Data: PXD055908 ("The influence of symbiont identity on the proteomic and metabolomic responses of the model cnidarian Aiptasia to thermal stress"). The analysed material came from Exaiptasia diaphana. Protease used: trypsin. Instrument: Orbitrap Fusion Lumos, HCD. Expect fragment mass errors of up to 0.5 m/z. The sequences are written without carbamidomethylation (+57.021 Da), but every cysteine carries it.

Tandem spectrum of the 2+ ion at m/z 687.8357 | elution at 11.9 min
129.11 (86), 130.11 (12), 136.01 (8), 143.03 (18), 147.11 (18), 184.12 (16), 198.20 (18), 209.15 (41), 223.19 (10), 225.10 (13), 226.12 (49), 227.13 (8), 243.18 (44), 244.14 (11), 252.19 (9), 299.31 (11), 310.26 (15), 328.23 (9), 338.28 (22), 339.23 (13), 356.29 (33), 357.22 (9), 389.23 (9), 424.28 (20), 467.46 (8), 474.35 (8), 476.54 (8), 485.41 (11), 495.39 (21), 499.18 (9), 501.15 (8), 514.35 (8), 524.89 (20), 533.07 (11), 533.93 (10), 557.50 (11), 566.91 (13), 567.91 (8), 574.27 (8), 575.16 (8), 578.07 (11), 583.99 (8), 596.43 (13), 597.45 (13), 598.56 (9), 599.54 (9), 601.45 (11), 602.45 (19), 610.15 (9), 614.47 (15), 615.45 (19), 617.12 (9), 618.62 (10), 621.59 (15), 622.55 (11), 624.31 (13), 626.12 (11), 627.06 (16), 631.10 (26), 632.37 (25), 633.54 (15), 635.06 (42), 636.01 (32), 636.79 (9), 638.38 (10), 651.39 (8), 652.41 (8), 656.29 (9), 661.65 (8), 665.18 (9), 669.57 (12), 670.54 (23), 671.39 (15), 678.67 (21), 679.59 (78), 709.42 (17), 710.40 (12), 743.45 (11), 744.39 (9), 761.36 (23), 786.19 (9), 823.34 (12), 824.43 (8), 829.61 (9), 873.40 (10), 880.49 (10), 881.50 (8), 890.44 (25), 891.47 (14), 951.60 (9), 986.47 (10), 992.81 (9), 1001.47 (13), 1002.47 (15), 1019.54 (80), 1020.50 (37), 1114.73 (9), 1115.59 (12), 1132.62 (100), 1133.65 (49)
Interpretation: NKLEEEHANYK, 99%
PTMs: none
Calculated mass: 1373.6575 Da
Precursor error: -0.5 ppm
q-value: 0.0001
Organism: Exaiptasia diaphana
Measured neutral mass: 1373.657 Da
Peaks accounted for:
147.11  y1
310.26  y2
424.28  y3
495.39  y4
632.37  y5
761.36  y6
890.44  y7
1019.54  y8
1132.62  y9
566.91  y9^2+
631.10  y10^2+
243.18  b2
356.29  b3
485.41  b4
743.45  b6
880.49  b7
476.54  b8^2+
129.11  y1-18
873.40  y7-17
1001.47  y8-18
1002.47  y8-17
1115.59  y9-17
225.10  b2-18
226.12  b2-17
338.28  b3-18
596.43  b5-18
328.23  a3
136.01  Y immonium
357.22  b3 isotope
891.47  y7 isotope
1020.50  y8 isotope
1133.65  y9 isotope